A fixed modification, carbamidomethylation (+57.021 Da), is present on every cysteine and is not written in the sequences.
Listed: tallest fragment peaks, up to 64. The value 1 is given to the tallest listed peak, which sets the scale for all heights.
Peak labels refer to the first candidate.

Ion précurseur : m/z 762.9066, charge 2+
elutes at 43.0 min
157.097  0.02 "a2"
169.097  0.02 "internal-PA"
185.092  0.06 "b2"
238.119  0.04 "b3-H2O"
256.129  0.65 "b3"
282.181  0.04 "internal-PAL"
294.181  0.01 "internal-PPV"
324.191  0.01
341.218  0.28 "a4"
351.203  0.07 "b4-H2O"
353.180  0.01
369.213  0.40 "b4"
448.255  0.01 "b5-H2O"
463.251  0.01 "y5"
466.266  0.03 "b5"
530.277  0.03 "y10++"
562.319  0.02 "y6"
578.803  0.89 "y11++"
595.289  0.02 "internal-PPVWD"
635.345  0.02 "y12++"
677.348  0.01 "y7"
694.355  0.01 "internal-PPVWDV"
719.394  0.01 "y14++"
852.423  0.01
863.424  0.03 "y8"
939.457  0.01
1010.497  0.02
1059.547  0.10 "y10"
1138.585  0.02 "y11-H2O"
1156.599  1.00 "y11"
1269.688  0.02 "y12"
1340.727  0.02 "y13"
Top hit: SPALPPVWDVSASAK
Confidence in the match: high, 99%
Mods: none
Chemical formula: C70H109N17O21
Measured neutral mass: 1523.799 Da

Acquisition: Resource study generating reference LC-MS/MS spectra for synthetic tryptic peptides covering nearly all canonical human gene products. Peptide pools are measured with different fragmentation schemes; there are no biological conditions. For these spectra the fragmentation method was HCD. Sample: chemically synthesised peptides.